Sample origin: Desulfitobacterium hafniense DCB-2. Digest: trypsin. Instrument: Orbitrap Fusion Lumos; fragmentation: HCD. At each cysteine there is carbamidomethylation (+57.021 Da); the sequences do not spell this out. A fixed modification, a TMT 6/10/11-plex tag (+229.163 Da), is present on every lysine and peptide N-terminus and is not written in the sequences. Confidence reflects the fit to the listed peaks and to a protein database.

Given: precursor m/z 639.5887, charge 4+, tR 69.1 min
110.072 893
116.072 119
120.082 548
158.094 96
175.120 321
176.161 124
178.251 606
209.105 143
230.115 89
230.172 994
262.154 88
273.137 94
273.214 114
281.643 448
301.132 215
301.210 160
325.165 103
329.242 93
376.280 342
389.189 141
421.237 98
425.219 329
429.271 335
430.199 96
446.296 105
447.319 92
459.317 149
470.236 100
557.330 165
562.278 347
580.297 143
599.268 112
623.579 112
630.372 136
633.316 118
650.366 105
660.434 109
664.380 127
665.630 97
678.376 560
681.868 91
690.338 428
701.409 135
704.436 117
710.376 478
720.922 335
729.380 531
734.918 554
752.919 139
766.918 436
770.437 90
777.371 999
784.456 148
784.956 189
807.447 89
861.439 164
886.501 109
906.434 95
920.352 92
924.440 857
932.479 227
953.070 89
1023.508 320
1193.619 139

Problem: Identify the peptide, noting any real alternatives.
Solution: AQQGDM[Oxidation]KEGLVFSGAHYSR
Confidence: 99%

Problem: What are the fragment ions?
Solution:
777.371  y7
230.172  cleaved tag
110.072  imm. H
924.440  y8
120.082  imm. F
729.380  b5
710.376  b9++
281.643  y4++
766.918  b10++
690.338  y6
562.278  y4
429.271  b2
425.219  y3
175.120  y1
1023.508  y9
301.132  int HY
557.330  b3
301.210  b1
209.105  int AH
389.189  y7++
1193.619  y11
633.316  y5
273.214  a1
158.094  y1-NH3
906.434  y8-H2O
273.137  int HY-CO
681.868  b8++
807.447  b11-H2O++
262.154  y2